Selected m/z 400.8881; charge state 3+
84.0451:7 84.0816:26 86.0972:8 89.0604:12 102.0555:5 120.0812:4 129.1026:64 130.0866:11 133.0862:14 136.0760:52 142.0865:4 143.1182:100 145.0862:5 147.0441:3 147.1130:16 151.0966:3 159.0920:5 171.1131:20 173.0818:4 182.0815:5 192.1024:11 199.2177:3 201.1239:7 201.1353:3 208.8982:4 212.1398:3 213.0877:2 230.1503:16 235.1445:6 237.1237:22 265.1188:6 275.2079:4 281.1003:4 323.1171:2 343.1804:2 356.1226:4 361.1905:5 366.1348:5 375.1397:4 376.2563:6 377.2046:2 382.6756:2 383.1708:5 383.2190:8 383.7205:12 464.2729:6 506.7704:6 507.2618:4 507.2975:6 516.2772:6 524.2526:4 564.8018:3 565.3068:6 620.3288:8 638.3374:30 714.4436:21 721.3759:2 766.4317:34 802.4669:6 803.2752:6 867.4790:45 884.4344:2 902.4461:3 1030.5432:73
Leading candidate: AVYTKMMTKK 99%
Precursor mass error: +1.5 ppm; Matched intensity: 74%; Backbone bonds with an ion: 9 of 9; Protein: Glucose-6-phosphate 1-dehydrogenase (G6PD, P11413); Protein's organism: Homo sapiens; Neutral mass: 1199.642 Da
Interpreted peaks:
84.08: imm. K-NH3
129.10: y1-H2O
130.09: y1-NH3
136.08: imm. Y
143.12: a2
147.11: y1
171.11: b2
212.14: int TK-H2O
230.15: int TK
237.12: int YT-CO
265.12: int YT
275.21: y2
343.18: int TKM-H2O
361.19: int TKM
376.26: y3
383.72: y6++
506.77: y8-H2O++
507.26: y8-NH3++
507.30: y4
524.25: int YTKM
565.31: y9++
620.33: y5-H2O
638.34: y5
766.43: y6
867.48: y7
1030.54: y8

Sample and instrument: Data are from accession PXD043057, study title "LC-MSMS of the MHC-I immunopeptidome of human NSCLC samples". Derived from Homo sapiens. Sample conditions: material: lung tumor tissue; clinical group: non-small cell lung carcinoma; extract: MHC class I immunoprecipitation (W6/32), eluted peptides. Note that the peptides were measured with no protease digestion. The peptides were measured on orbitrap.